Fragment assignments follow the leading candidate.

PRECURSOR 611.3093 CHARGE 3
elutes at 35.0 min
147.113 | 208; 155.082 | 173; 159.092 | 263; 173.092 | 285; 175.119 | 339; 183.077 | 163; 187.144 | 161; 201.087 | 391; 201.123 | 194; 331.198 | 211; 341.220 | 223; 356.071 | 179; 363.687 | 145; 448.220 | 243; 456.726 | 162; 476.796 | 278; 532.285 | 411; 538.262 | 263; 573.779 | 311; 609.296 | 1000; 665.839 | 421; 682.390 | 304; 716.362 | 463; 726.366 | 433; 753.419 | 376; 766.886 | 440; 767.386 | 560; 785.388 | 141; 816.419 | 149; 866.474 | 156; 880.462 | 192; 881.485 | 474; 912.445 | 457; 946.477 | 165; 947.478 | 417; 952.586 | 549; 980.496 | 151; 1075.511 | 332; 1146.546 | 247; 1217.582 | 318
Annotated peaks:
159.092 Imm-W
173.092 a2
175.119 y1
183.077 b2-18
201.087 b2
201.123 int VT
363.687 y6^2+
456.726 y7^2+
532.285 y5
538.262 y8^2+
573.779 y9^2+
609.296 y10^2+
665.839 y11^2+
716.362 y12^2+
726.366 y6
766.886 y13^2+
767.386 y13^2+ 13C
816.419 y14^2+
912.445 y7
1075.511 y8
1146.546 y9
1217.582 y10
Putative peptide: EAVTTIAAYWH[Carbamidomethyl]GTQAR
ID confidence: 75%
Alternative assignments: anything else (25%)

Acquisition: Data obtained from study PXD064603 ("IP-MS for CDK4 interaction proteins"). The sample comes from Homo sapiens. Recorded for this sample: strain: HEK-293T; material: cells; genotype: Flag-CDK4 overexpression; treatment: anti-Flag immunoprecipitation; time: 48 h after transfection; extract: Flag M2-agarose pull-down, SDS-PAGE. Protease for the digest: trypsin. MS2 spectra: HCD, acquired on Orbitrap Fusion Lumos.